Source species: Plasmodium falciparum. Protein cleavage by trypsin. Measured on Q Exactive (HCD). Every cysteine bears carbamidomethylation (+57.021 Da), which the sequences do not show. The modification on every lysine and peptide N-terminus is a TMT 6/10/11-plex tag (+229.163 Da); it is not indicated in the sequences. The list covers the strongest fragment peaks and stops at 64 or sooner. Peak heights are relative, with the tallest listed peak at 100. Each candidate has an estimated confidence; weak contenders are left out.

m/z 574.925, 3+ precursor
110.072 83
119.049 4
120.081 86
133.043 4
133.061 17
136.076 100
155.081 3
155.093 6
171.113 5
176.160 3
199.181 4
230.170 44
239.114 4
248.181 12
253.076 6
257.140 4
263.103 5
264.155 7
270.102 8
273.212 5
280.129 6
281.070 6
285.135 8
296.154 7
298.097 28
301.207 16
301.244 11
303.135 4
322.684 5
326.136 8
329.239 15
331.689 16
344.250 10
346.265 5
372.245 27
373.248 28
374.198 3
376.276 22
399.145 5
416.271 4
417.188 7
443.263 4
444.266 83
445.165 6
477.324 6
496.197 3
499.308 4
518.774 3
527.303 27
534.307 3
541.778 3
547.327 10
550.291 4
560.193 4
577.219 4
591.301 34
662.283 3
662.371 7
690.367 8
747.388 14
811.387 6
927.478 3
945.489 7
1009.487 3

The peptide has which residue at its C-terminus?
N, asparagine.

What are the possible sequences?
* VDM(ox)YGPTHCHFN [almost certain]

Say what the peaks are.
110.072 immonium H, 120.081 immonium F, 133.043 immonium C(cam), 133.061 y1, 136.076 immonium Y, 155.081 int(GP), 230.170 cleaved tag, 239.114 int(TH), 257.140 int(HF-CO), 263.103 y2-NH3, 270.102 int(HC-CO), 280.129 y2, 285.135 int(HF), 298.097 int(HC), 301.244 a1, 329.239 b1, 399.145 int(THC), 416.271 a2, 417.188 y3, 444.266 b2, 445.165 int(CHF), 496.197 int(PTHC), 527.303 b3-CH4SO, 560.193 y4-NH3, 577.219 y4, 591.301 b3, 690.367 b4-CH4SO, 747.388 b5-CH4SO, 811.387 b5, 945.489 b7-CH4SO, 1009.487 b7

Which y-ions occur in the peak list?
y1, y2, y3 and y4.